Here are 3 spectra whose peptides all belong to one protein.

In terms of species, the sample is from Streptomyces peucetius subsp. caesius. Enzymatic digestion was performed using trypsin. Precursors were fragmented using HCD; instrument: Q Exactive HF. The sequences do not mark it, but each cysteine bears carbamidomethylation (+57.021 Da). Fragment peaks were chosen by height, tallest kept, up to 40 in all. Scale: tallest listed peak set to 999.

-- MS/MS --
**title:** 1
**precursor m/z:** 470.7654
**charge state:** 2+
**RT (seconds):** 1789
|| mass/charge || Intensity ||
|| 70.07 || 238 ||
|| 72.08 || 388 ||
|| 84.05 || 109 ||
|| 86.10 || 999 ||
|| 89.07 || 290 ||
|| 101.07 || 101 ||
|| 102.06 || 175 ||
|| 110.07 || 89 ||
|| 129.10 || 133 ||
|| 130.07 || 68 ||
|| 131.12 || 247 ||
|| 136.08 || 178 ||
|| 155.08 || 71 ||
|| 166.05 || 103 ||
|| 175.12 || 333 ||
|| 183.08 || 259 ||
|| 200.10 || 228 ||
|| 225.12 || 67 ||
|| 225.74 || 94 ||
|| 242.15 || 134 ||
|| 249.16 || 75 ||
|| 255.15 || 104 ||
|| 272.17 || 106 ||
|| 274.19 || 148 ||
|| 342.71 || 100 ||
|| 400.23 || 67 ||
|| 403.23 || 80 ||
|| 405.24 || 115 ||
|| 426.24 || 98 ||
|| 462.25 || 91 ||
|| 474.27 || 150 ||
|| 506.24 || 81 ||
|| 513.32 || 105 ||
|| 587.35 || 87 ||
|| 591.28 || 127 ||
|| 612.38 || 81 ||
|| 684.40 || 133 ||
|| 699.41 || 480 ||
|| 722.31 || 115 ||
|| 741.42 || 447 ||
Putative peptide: AQGPLAEVR 99%
Fragment ions: 175.12 = y1, 274.19 = y2, 403.23 = y3, 474.27 = y4, 587.35 = y5, 684.40 = y6, 342.71 = y6++, 741.42 = y7, 200.10 = b2, 426.24 = y8-H2O++, 183.08 = b2-NH3, 462.25 = parent-NH3++, 155.08 = GP internal, 70.07 = imm P, 72.08 = imm V, 84.05 = imm E-H2O, 86.10 = imm L/I, 101.07 = imm Q, 102.06 = imm E
Further peaks fit a co-eluting peptide: IQSVLQPR (2+), giving 242.15 = b2, 272.17 = y2, 400.23 = y3, 513.32 = y4, 612.38 = y5, 699.41 = y6

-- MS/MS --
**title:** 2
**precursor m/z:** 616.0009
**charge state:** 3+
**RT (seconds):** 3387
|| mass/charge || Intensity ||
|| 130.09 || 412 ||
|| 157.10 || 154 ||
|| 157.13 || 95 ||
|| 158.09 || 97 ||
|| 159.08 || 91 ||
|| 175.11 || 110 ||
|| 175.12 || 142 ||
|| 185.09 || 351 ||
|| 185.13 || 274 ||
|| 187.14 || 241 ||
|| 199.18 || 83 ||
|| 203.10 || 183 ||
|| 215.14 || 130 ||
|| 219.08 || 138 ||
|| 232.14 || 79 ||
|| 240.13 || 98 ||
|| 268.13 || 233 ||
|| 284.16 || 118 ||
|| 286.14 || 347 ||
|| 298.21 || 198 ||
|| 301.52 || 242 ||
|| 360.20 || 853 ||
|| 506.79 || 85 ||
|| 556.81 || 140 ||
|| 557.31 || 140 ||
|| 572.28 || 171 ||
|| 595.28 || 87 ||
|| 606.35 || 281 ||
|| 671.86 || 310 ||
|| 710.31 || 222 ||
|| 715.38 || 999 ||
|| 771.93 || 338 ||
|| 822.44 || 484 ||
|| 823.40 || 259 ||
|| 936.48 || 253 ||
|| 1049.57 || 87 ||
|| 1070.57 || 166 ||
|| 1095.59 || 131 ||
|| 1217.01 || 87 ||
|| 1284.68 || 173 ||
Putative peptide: TTTLSMVTGLLRPDQGR 99%
Fragment ions: 175.12 = y1, 232.14 = y2, 360.20 = y3, 572.28 = y5, 556.81 = y10++, 606.35 = y11++, 671.86 = y12++, 715.38 = y13++, 771.93 = y14++, 822.44 = y15++, 203.10 = b2, 158.09 = y1-NH3, 1095.59 = y10-NH3, 185.09 = b2-H2O, 286.14 = b3-H2O, 175.11 = a2, 159.08 = TG internal, 187.14 = TL-CO internal, 215.14 = TL internal, 219.08 = SM internal, 557.31 = y10++ iso1

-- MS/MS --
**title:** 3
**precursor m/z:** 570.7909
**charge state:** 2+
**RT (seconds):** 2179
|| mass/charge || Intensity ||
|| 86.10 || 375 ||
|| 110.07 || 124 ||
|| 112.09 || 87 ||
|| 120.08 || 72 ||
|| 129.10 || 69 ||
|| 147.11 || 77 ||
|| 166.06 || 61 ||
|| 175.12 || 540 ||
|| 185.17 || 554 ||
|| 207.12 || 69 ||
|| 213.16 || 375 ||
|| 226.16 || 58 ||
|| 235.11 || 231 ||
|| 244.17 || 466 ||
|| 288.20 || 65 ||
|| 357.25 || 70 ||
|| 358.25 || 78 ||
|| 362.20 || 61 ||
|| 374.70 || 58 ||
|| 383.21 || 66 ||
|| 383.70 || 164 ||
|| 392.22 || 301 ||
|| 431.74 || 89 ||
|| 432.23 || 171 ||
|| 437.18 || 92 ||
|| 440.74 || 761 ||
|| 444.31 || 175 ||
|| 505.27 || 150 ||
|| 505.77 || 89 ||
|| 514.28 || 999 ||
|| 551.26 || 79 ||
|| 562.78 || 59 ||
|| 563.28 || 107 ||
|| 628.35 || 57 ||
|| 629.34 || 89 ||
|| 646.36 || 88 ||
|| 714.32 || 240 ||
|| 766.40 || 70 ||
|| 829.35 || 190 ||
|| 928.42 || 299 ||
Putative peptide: LVVDYSTGMR 99%
Fragment ions: 175.12 = y1, 551.26 = y5, 714.32 = y6, 829.35 = y7, 928.42 = y8, 213.16 = b2, 185.17 = a2, 86.10 = imm L/I, 112.09 = imm R-NH3

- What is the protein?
  ABC transporter ATP-binding protein (OGH68_15785, A0ABY6IA03).

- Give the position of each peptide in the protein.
  TTTLSMVTGLLRPDQGR (58-74), LVVDYSTGMR (146-155), AQGPLAEVR (229-237).

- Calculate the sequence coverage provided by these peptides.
  36/270 residues (13%).